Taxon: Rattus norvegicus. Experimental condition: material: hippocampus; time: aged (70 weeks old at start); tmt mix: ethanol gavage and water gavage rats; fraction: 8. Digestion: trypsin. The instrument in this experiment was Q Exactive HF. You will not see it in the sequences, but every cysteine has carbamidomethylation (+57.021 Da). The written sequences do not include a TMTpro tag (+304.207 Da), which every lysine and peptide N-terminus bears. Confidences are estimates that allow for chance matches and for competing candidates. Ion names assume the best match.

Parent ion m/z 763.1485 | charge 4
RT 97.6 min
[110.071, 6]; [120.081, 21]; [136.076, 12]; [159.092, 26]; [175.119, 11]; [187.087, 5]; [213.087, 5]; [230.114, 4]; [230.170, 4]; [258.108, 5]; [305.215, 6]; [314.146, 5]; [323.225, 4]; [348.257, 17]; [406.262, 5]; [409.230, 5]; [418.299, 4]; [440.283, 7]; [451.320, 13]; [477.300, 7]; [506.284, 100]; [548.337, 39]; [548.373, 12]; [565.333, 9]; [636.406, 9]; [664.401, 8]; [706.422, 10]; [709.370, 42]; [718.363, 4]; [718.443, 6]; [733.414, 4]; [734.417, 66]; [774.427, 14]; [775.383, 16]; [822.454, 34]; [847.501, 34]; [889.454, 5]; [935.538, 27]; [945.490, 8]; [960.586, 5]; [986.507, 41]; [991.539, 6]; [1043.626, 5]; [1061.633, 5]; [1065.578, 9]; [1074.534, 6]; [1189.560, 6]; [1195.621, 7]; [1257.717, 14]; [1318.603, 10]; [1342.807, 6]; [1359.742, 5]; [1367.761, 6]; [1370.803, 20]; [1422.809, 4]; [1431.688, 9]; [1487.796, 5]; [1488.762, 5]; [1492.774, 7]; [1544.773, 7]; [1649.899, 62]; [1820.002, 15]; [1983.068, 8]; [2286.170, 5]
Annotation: 175.119 is y1 +R, 409.230 is y3 +PH, 506.284 is y4 +P, 718.363 is y6 +PD, 775.383 is y7 +G, 945.490 is y9 +GL, 1074.534 is y10 +E, 1189.560 is y11 +D, 1318.603 is y12 +E, 1431.688 is y13 +L, 1544.773 is y14 +L, 406.262 is b1 +T, 477.300 is b2 +A, 548.337 is b3 +A, 734.417 is b4 +W, 847.501 is b5 +L, 960.586 is b6 +L, 1061.633 is b7 +T, 1043.626 is b7-H2O, 1359.742 is b10-H2O, 1487.796 is b11-H2O, 706.422 is a4, 213.087 is internal PD, 314.146 is internal NAQ, 110.071 is imm(H), 159.092 is imm(W), 305.215 is tag ion
Assignment: TAAWLLTMNAQLLEDEGLGPDPPHR
Estimated probability: 99%
Mass error: -0.5 ppm
From protein: Disabled homolog 2-interacting protein (Dab2ip, Q6P730)
Residues: 809-833
Species: Rattus norvegicus
Stretches of unproven order: M8-Q11, G17-L18, P20-D21, P23-H24